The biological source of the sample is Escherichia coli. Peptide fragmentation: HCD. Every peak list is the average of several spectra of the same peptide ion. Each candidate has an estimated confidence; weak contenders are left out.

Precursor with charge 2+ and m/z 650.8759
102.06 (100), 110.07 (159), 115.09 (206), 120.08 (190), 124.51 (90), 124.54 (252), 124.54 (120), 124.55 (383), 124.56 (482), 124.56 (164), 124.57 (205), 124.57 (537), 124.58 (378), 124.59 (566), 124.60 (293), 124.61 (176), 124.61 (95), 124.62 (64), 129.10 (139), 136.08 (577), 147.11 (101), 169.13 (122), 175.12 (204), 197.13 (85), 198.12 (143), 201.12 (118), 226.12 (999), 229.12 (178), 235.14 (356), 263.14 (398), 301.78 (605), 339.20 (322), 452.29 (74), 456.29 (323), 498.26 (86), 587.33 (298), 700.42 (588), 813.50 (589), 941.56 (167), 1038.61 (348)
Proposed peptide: YVPQILMPALR (prob. 99%)
Mods: none
Matched intensity: 38%
Organism: Escherichia coli
Order not fixed by the main ion series: Y1-V2, P8-L10
What each peak is:
| m/z | ion |
|---|---|
| 813.50 | y7 |
| 700.42 | y6 |
| 136.08 | imm Y |
| 263.14 | b2 |
| 235.14 | a2 |
| 1038.61 | y9 |
| 456.29 | y4 |
| 339.20 | internal PQI |
| 587.33 | y5 |
| 175.12 | y1 |
| 941.56 | y8 |
| 452.29 | internal PQIL |